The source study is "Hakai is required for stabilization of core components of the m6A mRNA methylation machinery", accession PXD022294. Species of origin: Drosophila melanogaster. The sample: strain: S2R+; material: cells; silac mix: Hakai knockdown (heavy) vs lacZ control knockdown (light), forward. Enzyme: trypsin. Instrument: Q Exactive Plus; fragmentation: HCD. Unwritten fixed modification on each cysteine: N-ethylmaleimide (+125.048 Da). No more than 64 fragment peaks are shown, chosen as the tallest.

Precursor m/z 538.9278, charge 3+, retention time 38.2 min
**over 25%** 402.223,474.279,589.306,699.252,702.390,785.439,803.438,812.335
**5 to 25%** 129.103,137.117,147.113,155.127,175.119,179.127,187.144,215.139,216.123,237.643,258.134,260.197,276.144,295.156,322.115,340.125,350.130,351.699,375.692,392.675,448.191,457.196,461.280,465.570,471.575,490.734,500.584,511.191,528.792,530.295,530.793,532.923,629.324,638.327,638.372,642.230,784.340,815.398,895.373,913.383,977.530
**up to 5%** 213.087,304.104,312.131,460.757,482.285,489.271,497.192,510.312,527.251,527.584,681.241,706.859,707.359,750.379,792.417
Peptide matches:
1) DSHGNMGLTIDGNKR (very strong, 99%)
Elemental formula: C64H107N23O24S | Calculated mass: 1613.7580 Da | Explained intensity: 71% | Bonds covered: 11 of 14 | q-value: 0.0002 | Observed mass: 1613.762 Da
Marked peaks: y(1)+ at 175.119 | int. LT-CO at 187.144 | int. LT at 215.139 | y(4)++ at 237.643 | y(5)++ at 295.156 | a(3)+ at 312.131 | b(3)-H2O+ at 322.115 | b(3)+ at 340.125 | b(7)++ at 350.130 | y(6)++ at 351.699 | y(7)++ at 402.223 | b(9)-H2O++ at 448.191 | b(9)++ at 457.196 | y(13)+++ at 471.575 | y(4)+ at 474.279 | y(14)+++ at 500.584 | b(5)+ at 511.191 | p-H2O+++ at 532.923 | y(5)+ at 589.306 | y(12)-H2O++ at 629.324 | y(12)++ at 638.327 | b(6)+ at 642.230 | b(7)-H2O+ at 681.241 | b(7)+ at 699.252 | y(6)+ at 702.390 | y(13)++ at 706.859 | y(13)++ isotope at 707.359 | y(14)++ at 750.379 | a(8)+ at 784.340 | y(7)+ at 803.438 | b(8)+ at 812.335 | b(9)-H2O+ at 895.373 | b(9)+ at 913.383